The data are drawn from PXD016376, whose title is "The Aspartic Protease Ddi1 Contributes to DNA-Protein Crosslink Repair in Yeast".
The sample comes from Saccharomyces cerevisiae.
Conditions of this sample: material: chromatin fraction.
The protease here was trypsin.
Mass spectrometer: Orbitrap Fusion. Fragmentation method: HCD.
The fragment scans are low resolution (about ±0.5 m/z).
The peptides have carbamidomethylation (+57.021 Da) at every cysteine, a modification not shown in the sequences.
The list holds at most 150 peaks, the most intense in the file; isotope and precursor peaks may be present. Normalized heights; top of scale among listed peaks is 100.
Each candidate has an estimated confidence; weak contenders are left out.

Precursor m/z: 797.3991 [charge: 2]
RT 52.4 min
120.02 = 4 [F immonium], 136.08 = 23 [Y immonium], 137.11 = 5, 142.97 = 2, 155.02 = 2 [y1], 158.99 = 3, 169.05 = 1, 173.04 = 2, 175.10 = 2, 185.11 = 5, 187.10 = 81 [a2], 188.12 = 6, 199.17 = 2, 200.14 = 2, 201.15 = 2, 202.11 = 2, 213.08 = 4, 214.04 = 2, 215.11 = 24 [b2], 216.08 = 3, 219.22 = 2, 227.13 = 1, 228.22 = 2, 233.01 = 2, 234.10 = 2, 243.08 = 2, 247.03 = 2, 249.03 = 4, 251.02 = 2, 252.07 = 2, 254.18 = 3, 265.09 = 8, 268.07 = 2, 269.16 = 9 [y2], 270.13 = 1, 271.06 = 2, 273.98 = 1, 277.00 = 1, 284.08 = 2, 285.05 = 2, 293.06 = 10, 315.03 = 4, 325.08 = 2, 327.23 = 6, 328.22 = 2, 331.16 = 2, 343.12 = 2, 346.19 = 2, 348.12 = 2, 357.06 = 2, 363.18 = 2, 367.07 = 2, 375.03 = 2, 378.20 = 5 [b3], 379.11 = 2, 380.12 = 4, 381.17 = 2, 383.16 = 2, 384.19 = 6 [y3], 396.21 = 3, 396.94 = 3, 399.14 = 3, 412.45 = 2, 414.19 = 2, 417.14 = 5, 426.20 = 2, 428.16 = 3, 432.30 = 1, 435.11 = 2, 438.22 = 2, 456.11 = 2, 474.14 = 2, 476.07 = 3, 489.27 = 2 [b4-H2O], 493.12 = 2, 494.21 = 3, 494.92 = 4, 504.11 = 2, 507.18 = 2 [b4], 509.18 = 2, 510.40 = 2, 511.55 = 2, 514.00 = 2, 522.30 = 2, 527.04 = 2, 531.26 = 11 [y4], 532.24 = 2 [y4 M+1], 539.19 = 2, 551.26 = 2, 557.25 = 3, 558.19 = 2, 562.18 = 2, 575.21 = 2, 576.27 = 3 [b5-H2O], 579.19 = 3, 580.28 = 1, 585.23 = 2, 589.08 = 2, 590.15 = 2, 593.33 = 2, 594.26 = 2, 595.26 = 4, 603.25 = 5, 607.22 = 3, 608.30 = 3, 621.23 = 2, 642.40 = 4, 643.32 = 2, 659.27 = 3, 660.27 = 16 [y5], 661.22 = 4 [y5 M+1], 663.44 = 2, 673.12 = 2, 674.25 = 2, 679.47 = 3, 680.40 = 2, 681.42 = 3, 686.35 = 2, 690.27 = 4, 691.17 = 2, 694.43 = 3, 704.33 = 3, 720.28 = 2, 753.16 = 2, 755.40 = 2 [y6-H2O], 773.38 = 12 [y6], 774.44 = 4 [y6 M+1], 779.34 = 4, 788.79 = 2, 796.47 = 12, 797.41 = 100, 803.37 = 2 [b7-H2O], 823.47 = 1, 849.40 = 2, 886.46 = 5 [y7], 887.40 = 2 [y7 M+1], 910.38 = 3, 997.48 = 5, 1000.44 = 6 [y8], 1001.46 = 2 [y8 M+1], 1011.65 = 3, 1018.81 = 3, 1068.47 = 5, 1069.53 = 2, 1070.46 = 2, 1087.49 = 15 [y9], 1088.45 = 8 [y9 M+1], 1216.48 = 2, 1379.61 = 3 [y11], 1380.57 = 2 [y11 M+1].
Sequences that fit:
1. TIYESNLIEFDNK[Label:13C(6)15N(2)] - 99%
Modifications: a heavy SILAC label on K13 | Chemical formula: C65[13C]6H108N14[15N]2O25 | Calculated mass: 1592.7814 Da | Precursor error: +1.4 ppm | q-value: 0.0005 | Observed mass: 1592.784 Da | Order taken from the database: T1-I2